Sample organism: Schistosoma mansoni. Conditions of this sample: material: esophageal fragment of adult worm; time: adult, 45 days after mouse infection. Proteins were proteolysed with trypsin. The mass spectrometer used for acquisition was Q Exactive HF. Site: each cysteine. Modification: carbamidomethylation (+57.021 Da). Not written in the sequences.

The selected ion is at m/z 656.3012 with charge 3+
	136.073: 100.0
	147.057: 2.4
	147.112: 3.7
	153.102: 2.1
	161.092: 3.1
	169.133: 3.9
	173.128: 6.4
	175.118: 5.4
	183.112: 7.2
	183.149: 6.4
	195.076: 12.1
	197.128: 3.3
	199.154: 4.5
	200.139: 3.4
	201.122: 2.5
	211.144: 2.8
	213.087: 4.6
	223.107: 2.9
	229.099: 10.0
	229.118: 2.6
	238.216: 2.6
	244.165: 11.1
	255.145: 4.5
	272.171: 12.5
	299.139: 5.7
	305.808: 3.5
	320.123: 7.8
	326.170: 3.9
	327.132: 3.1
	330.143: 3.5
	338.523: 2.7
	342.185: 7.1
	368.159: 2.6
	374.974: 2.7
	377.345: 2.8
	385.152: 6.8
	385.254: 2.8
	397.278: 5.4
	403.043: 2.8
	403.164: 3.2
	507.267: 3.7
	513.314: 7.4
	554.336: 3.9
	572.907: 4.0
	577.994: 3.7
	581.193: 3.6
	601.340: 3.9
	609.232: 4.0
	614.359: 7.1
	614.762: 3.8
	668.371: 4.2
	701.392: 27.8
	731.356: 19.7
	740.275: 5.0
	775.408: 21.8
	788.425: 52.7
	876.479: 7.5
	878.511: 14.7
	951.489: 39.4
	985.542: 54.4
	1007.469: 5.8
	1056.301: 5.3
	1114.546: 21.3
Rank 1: TSCYPMIYYSSTQLPR 0.90
Precursor mass error: -7.5 ppm
Backbone bonds with an ion: 11 of 15
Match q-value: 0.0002
Neutral mass: 1965.882 Da
Fragment ions: immonium Y at 136.073 | a2+ at 161.092 | y1+ at 175.118 | int(LP-CO) at 183.149 | int(LP) at 211.144 | int(PM) at 229.099 | y2-NH3+ at 255.145 | y2+ at 272.171 | int(YY-CO) at 299.139 | int(YY) at 327.132 | int(PMI) at 342.185 | y3+ at 385.254 | y4+ at 513.314 | b5+ at 609.232 | y5+ at 614.359 | y6+ at 701.392 | b6+ at 740.275 | y7+ at 788.425 | y8+ at 951.489 | y9+ at 1114.546